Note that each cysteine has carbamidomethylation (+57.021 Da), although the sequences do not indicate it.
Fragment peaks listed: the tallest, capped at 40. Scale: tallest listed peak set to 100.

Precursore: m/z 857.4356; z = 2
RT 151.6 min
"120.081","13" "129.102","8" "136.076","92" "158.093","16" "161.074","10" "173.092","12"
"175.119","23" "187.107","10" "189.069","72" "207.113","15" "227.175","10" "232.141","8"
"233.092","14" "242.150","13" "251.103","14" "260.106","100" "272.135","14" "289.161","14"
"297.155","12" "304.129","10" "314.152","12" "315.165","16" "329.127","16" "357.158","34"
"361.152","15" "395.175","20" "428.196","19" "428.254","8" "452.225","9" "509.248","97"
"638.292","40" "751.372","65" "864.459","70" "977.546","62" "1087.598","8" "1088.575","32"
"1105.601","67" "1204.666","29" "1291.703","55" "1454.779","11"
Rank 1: MGAYSVQLLLEGYGGR (near certain, 99%)
Modifications: none
Molecular formula: C76H120N20O23S
Monoisotopic mass: 1712.8556 Da
Share of listed intensity explained: 85%
Cleavages seen: 14 of 15
Order not fixed by the main ion series: M1-G2
Fragment matches: y1+ at 175.119; y2+ at 232.141; y3+ at 289.161; y4+ at 452.225; y5+ at 509.248; y6+ at 638.292; y7+ at 751.372; y8+ at 864.459; y9+ at 977.546; y10+ at 1105.601; y11+ at 1204.666; y12+ at 1291.703; y13+ at 1454.779; b2+ at 189.069; b3+ at 260.106; y1-NH3+ at 158.093; y3-NH3+ at 272.135; y10-H2O+ at 1087.598; y10-NH3+ at 1088.575; a2+ at 161.074; int(SV) at 187.107; int(LL) at 227.175; int(YS-H2O) at 233.092; int(QL) at 242.150; int(YS) at 251.103; int(SVQ-H2O) at 297.155; int(SVQ) at 315.165; int(SVQL) at 428.254; Imm-Y at 136.076

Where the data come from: Organisms in this study: Candida albicans and Proteus mirabilis HI4320. The sample: strain: HI4320; medium: KBM cell culture medium; treatment: none (unconditioned medium); time: 5 h. The digest was prepared with trypsin. Measured on Q Exactive HF.